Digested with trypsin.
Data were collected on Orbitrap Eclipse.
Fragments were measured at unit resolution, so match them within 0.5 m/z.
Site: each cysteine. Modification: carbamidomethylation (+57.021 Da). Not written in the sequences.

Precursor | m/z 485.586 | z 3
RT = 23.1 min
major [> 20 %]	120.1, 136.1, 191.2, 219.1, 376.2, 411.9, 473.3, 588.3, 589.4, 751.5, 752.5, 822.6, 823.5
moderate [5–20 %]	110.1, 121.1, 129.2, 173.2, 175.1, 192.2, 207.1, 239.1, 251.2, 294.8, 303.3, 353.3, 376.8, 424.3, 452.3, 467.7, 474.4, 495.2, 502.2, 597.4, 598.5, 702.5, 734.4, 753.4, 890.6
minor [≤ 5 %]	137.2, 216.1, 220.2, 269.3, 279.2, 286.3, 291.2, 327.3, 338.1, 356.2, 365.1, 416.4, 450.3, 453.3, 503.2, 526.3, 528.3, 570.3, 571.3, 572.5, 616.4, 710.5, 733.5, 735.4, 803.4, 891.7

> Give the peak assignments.
702.5 [y6], 803.4 [y7 +T], 890.6 [y8 +S], 120.1 [b2 2+ +HT], 353.3 [b3 +N], 452.3 [b4 +V], 597.4 [y5-H2O], 411.9 [b8-H2O 2+], 110.1 [imm H], 453.3 [b4 isotope], 891.7 [y8 isotope]

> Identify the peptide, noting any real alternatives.
#1 HTNVLSTSLHMSK [strong, 95%]

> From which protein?
Uncharacterized protein (TGME49_235380, S8EZW4), residues 481 to 493.

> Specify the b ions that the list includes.
b2, b3 and b4.

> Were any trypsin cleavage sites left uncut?
It has none.

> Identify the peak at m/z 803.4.
The m/z 803.4 peak is y7, meaning the last 7 residues (TSLHMSK), charge 1+.